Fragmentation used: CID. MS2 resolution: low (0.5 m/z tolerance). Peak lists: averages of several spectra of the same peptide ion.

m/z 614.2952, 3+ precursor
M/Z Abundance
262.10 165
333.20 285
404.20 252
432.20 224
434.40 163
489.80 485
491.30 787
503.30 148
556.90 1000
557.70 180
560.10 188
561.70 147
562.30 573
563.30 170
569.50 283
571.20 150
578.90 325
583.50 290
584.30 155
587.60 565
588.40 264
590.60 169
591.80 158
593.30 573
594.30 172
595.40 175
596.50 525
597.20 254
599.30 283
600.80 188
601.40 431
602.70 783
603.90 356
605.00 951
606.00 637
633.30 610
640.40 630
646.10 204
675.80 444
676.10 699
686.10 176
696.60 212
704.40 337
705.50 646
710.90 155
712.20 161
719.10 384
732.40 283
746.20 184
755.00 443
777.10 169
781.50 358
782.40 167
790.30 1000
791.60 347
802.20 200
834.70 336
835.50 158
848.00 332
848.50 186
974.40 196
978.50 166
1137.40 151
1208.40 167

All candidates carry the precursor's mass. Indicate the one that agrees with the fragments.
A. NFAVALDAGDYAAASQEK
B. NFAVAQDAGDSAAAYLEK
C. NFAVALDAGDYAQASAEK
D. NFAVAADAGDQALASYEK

Option A. Matched ions (b and y): 17 for A, 9 for B, 15 for C and 9 for D.

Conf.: almost certain
Assigned peaks: b2 at 262.10 | b3 at 333.20 | y3 at 404.20 | b4 at 432.20 | y8 2+ at 434.40 | y4 at 491.30 | b5 at 503.30 | y5 at 562.30 | y5 isotope at 563.30 | b11 2+ at 569.50 | b6-NH3 at 599.30 | b12 2+ at 605.00 | y6 at 633.30 | b13 2+ at 640.40 | b14 2+ at 676.10 | y7 at 704.40 | y14 2+ at 705.50 | y15 2+ at 755.00 | y16 2+ at 790.30 | b17 2+ at 848.00 | b10 at 974.40 | b11 at 1137.40 | b12 or y12-NH3 at 1208.40